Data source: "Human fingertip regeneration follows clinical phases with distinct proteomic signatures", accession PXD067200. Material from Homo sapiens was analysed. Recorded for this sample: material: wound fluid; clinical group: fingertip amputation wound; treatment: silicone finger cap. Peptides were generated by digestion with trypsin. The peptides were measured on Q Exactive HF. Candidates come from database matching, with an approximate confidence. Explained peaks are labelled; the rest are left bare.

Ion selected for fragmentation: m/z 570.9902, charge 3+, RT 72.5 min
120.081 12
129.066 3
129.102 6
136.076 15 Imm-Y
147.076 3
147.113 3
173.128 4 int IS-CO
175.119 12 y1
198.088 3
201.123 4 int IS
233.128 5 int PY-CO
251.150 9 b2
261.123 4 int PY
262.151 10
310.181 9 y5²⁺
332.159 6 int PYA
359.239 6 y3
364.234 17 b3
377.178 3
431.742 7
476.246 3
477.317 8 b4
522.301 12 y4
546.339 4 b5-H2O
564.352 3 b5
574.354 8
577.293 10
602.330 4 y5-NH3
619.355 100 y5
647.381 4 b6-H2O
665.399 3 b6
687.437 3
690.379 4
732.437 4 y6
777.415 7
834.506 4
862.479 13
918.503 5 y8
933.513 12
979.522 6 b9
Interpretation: IHLISTQS(fo)AIPYALR
Confidence: fair, 80%
Also possible: another sequence or form [speculative, 20%]
Observed mass: 1709.949 Da